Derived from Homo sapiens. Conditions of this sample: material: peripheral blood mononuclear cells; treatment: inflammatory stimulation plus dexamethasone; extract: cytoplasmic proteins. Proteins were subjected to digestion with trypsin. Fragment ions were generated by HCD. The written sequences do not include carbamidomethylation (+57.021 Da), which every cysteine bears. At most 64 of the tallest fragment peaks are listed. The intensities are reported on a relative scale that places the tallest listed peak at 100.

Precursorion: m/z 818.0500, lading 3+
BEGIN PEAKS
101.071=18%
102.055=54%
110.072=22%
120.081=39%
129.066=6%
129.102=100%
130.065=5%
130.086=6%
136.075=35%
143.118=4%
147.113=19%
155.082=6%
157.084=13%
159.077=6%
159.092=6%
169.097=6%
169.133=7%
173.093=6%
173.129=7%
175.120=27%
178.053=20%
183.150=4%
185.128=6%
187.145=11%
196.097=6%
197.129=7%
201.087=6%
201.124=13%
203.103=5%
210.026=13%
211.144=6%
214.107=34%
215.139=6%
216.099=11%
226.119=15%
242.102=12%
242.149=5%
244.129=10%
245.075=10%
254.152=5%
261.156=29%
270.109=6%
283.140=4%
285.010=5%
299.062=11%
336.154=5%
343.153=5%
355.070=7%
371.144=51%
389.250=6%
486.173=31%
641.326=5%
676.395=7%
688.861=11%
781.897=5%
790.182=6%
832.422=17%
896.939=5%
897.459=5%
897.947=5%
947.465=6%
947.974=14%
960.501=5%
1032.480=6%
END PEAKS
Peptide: ELEDATETADAMNREVSSLKNK with an M+1 precursor
Confidence: 90%
Alternatives: none close
PTMs: none
Elemental formula: C99H167N29O41S
Share of listed intensity explained: 34%
Bond coverage: 9 of 21
From protein: Myosin-9 (MYH9, P35579)
Position in protein: 1899-1920
Order not fixed by the main ion series: E1-A5, A9-D10, A11-V16, S17-L19
Peak identities: y1 147.113, y2 261.156, y3 389.250, y6 676.395, y12²⁺ 688.861, y14²⁺ 781.897, y15²⁺ 832.422, y16²⁺ 896.939, y17²⁺ 947.465, y1-H2O 129.102, y1-NH3 130.086, y2-NH3 244.129, a1 102.055, a2 215.139, y17²⁺+i 947.974